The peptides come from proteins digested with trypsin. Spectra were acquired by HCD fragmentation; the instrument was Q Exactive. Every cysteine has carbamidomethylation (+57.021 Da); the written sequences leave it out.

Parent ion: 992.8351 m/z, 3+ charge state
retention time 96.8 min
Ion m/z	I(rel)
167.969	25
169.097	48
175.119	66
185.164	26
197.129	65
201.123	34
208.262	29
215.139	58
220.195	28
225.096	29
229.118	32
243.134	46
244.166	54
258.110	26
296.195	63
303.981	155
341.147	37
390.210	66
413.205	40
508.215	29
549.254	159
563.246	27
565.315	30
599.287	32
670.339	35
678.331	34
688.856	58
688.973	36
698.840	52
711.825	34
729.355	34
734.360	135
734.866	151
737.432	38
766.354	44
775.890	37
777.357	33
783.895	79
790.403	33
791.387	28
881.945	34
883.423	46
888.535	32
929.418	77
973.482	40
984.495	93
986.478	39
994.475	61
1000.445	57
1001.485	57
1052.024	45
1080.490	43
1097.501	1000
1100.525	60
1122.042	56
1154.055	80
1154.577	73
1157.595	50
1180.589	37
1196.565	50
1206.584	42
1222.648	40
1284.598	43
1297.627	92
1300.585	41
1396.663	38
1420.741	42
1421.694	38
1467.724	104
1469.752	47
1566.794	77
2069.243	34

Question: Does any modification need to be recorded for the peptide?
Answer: Yes, this peptide has deamidation on N13.

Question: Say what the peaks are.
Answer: 169.097 [internal PA]; 175.119 [y1]; 197.129 [internal PV]; 201.123 [internal VT]; 215.139 [a2]; 243.134 [b2]; 390.210 [y3]; 413.205 [internal PVTN[+0.9840]]; 549.254 [y9++]; 698.840 [b13++]; 734.360 [b14++]; 734.866 [b14++ iso1]; 766.354 [y6]; 783.895 [b15++]; 790.403 [b7]; 881.945 [b17-H2O++]; 929.418 [y7]; 984.495 [b9]; 1000.445 [y8]; 1080.490 [y9-NH3]; 1097.501 [y9]; 1180.589 [b11]; 1196.565 [y10]; 1297.627 [y11]; 1396.663 [b13]; 1467.724 [b14]; 1566.794 [b15]

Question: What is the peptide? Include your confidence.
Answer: EIAEAYLGHPVTN[+0.9840]AVITVPAYFNDSQR
Estimated confidence: probable
Other possibilities: none close

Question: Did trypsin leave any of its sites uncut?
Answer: No site was missed.